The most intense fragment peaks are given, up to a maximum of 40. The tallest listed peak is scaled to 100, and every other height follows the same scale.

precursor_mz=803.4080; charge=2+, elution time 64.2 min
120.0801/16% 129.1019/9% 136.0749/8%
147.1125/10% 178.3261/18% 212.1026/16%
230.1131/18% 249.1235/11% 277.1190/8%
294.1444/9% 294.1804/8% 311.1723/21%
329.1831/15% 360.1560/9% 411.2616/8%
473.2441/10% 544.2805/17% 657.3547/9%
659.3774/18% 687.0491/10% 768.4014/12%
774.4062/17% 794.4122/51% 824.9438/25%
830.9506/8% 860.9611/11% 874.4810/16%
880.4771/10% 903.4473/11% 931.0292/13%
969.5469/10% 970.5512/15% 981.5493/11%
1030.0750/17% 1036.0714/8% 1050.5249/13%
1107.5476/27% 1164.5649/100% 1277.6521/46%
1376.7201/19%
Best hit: QTVIGGFEDGGLGEVK 0.65; or QTVLGGFEDGGLGEVK 0.35
Neutral mass: 1604.801 Da
Identified fragments for the first candidate:
120.08: imm. F
129.10: y1-H2O
147.11: y1
212.10: b2-H2O
230.11: b2
249.12: internal FE-CO
277.12: internal FE
311.17: b3-H2O
329.18: b3
659.38: y7
774.41: y8
794.41: precursor-H2O++
903.45: y9
1050.52: y10
1107.55: y11
1164.56: y12
1277.65: y13
1376.72: y14

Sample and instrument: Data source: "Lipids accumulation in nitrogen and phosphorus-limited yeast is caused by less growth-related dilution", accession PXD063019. The study's record names Yarrowia lipolytica and Rhodotorula toruloides. Experimental condition: strain: IFO0880; material: cells; method: label-free data-dependent acquisition, Orbitrap Fusion Lumos. The protease here was trypsin. Acquired with HCD fragmentation.